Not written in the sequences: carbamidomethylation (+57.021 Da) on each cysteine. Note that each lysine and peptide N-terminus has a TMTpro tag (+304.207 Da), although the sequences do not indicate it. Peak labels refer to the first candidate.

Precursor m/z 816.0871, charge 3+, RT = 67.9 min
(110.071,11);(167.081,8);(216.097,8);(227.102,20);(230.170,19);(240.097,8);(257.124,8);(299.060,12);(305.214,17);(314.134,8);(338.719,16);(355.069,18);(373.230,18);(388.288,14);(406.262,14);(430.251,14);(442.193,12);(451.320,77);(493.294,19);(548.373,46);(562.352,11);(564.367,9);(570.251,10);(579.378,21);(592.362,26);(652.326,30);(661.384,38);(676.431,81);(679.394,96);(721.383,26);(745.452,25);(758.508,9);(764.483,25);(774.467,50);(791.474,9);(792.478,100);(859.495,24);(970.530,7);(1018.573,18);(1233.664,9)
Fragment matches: 451.320 y1 +K; 579.378 y2 +Q; 676.431 y3 +P; 338.719 y3 2+; 406.262 b1 +T; 493.294 b2 +S; 592.362 b3 +V; 679.394 b4 +S; 792.478 b5 +L; 1018.573 b7 +PE; 1233.664 b9 +SQ; 562.352 y2-NH3; 745.452 y4-H3PO4; 373.230 y4-H3PO4 2+; 859.495 y5-H3PO4; 430.251 y5-H3PO4 2+; 661.384 b4-H2O; 774.467 b5-H2O; 564.367 a3; 764.483 a5; 216.097 int SQ; 227.102 int PE; 257.124 int QQ; 314.134 int PES; 442.193 int PESQ; 570.251 int PESQQ; 305.214 whole tag
Candidate peptides:
#1 TSVSLPESQQQNS[Phospho]PQK (0.99)
Modified residues: phosphorylation on S13
Calculated mass: 2445.2398 Da
Cleavages seen: 10 of 15
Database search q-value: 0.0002
Precursor neutral mass: 2445.239 Da

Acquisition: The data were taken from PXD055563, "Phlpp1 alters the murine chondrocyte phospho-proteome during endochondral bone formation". Organism: Mus musculus. Recorded for this sample: material: chondrocytes; extract: phosphopeptide enriched (Fe-NTA); fraction: 09. Digestion enzyme: trypsin. Instrument used: Orbitrap Fusion Lumos.